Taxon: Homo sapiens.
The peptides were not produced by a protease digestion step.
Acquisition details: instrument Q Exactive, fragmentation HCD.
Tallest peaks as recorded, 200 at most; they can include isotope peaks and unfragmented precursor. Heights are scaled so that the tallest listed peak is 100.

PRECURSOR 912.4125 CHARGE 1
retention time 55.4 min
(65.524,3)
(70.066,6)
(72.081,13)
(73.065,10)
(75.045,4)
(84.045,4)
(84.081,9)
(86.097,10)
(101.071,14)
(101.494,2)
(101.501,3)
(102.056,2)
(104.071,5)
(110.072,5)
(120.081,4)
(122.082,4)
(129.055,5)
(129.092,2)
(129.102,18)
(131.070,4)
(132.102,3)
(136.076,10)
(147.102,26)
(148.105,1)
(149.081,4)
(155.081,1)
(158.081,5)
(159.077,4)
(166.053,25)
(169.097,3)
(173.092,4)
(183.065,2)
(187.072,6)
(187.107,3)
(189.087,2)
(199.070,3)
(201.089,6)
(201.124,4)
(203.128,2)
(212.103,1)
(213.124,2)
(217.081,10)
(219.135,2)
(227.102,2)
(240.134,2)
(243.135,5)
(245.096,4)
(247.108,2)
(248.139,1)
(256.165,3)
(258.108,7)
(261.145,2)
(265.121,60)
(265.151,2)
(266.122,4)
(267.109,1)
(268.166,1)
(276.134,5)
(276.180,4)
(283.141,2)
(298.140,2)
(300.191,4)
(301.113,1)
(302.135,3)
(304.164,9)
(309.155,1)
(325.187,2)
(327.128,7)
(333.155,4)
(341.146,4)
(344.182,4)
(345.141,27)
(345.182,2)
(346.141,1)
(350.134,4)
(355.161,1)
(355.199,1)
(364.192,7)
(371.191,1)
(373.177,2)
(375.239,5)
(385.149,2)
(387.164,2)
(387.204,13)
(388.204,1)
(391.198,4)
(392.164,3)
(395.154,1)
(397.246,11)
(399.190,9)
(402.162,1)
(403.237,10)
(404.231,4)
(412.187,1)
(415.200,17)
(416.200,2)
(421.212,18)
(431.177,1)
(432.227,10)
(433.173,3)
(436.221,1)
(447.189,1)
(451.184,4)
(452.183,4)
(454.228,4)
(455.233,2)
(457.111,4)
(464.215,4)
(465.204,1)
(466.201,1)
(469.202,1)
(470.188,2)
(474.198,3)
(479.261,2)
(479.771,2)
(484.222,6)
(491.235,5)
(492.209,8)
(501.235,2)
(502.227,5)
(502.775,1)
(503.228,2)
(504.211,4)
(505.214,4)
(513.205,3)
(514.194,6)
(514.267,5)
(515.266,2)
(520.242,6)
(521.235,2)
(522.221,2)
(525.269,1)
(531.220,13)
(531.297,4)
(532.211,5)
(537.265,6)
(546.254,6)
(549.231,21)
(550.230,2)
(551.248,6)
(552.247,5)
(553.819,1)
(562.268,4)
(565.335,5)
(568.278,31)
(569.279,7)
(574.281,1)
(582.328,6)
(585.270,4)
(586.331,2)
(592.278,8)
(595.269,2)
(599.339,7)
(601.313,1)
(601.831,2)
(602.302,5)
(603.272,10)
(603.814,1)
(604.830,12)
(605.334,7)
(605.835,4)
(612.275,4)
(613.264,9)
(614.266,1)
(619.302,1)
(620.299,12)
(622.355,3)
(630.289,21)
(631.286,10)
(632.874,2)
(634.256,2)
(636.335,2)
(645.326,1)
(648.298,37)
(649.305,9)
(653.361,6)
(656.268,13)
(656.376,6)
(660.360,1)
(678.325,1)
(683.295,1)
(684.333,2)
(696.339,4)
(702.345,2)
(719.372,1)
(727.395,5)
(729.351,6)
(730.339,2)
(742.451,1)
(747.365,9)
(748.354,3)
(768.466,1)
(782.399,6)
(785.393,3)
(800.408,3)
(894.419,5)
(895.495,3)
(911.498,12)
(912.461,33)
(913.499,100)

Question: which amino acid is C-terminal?
Methionine, symbol M.

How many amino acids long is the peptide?
8 amino acid residues.

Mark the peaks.
166.053 [y1 +M[Oxidation]]; 265.121 [y2 +V]; 364.192 [y3 +V]; 421.212 [y4 +G]; 568.278 [y5 +F]; 696.339 [y6 +Q]; 217.081 [b2 +SE]; 345.141 [b3 +Q]; 492.209 [b4 +F]; 549.231 [b5 +G]; 648.298 [b6 +V]; 747.365 [b7 +V]; 201.124 [y2-CH4SO]; 300.191 [y3-CH4SO]; 474.198 [b4-H2O]; 531.220 [b5-H2O]; 630.289 [b6-H2O]; 729.351 [b7-H2O]; 730.339 [b7-NH3]; 189.087 [a2]; 464.215 [a4]; 521.235 [a5]; 719.372 [a7]; 256.165 [int. GVV]; 304.164 [int. FGV]; 333.155 [int. QFG]; 403.237 [int. FGVV]; 432.227 [int. QFGV]; 72.081 [imm(V)]; 84.045 [imm(E-H2O)]; 101.071 [imm(Q)]; 102.056 [imm(E)]; 120.081 [imm(F)]; 266.122 [y2 13C]; 346.141 [b3 13C]; 550.230 [b5 13C]; 569.279 [y5 13C]; 649.305 [b6 13C]

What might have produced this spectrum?
- SEQFGVVM[Oxidation] (prob. 99%)

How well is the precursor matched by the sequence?
-0.7 ppm, based on a calculated m/z of 912.4131.

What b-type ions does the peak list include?
b2, b3, b4, b5, b6 and b7.

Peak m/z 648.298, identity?
The peak at m/z 648.298 is b6: the first 6 residues (SEQFGV), charge 1+.